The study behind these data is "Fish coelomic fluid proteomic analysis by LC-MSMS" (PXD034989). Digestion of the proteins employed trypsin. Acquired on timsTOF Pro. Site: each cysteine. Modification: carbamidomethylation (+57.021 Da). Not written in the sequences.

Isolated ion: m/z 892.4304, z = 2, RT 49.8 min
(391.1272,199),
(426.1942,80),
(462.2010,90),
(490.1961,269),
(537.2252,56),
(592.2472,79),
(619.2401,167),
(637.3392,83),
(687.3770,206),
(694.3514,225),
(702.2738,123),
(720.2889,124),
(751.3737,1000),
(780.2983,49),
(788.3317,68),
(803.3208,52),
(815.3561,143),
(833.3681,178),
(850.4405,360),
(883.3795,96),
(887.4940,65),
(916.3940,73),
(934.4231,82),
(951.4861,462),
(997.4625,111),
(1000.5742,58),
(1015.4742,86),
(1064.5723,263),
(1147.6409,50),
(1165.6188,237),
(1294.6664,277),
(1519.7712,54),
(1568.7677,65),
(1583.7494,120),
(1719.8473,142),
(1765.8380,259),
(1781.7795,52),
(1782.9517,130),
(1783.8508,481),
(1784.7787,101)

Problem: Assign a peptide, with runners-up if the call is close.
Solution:
- GGEM[+15.9949]VETLTVGGTTM[+15.9949]IR [0.99]

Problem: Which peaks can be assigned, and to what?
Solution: 637.3392 y5, 694.3514 y6, 751.3737 y7, 850.4405 y8, 951.4861 y9, 1064.5723 y10, 1165.6188 y11, 1294.6664 y12, 391.1272 b4, 490.1961 b5, 619.2401 b6, 720.2889 b7, 833.3681 b8, 934.4231 b9, 687.3770 y7-CH4SO, 887.4940 y9-CH4SO, 1000.5742 y10-CH4SO, 426.1942 b5-CH4SO, 702.2738 b7-H2O, 815.3561 b8-H2O, 916.3940 b9-H2O, 1015.4742 b10-H2O, 462.2010 a5, 1783.8508 parent

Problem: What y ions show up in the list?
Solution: y5, y6, y7, y8, y9, y10, y11 and y12.

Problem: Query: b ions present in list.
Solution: b4, b5, b6, b7, b8 and b9.

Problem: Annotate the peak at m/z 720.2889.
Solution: The ion observed at m/z 720.2889 is b7. It represents the first 7 residues (GGEMVET), charge 1+.

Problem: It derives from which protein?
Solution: Fatty acid-binding protein 10-A, liver basic (fabp10a, A0A6P6R0U1, Carassius auratus), residues 105 to 121 (shared; other genes: 2).